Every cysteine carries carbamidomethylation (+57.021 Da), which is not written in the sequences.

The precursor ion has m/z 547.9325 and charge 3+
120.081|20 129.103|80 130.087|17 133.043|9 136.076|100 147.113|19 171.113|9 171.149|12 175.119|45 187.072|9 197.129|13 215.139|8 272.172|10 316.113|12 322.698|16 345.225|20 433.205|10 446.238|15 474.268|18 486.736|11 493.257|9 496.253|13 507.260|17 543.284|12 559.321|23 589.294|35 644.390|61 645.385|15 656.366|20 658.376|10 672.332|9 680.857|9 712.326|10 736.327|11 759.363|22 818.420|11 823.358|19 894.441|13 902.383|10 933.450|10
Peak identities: 175.119 is y1 +R, 345.225 is y3 +GI, 474.268 is y4 +E, 589.294 is y5 +D, 736.327 is y6 +M[Oxidation], 823.358 is y7 +S, 543.284 is b5, 656.366 is b6 +I, 672.332 is y6-CH4SO, 759.363 is y7-CH4SO, 316.113 is int GEE, 136.076 is immonium Y
Suggested sequence: VKGEEIYSM[Oxidation]DEGIR (99%)
Molecular formula: C69H112N18O26S
Monoisotopic mass: 1640.7716 Da
Precursor error: +2.5 ppm
Backbone bonds with an ion: 8 of 13
Precursor neutral mass: 1640.776 Da

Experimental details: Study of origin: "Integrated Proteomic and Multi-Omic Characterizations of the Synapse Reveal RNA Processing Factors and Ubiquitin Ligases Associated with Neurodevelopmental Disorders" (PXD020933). Species listed for the study: Homo sapiens and Mus musculus. Conditions of this sample: strain: hiPSC-derived induced neurons; material: induced neurons; time: 3 weeks; extract: postsynaptic density fraction. The protease used was trypsin. Instrument: Q Exactive (fragmentation by HCD).